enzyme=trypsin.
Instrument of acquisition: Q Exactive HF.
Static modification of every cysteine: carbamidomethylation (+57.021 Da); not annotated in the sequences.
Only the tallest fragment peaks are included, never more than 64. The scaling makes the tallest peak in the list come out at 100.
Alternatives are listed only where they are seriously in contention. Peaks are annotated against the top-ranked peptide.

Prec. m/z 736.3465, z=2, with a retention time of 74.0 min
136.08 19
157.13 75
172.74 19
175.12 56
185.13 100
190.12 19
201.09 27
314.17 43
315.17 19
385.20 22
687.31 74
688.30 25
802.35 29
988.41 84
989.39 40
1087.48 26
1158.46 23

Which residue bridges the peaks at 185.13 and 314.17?
Spacing 129.04 -> glutamate (E), residue mass 129.04.

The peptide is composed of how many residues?
Peptide length = 12 residues.

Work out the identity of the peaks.
* 175.12 = y1
* 687.31 = y5
* 802.35 = y6
* 988.41 = y7
* 1087.48 = y8
* 185.13 = b2
* 314.17 = b3
* 385.20 = b4
* 157.13 = a2
* 201.09 = int(EA)
* 136.08 = immonium Y

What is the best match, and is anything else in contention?
ALEAVWDYAYDR 0.99

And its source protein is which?
Anaerobic ribonucleoside-triphosphate reductase (nrdD, A0A0H2ZR20, Streptococcus pneumoniae), residues 635 to 646.

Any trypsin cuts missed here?
None present.

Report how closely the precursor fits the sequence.
Using the theoretical m/z of 736.3462, one obtains an error of +0.3 ppm.

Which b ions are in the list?
b2, b3 and b4.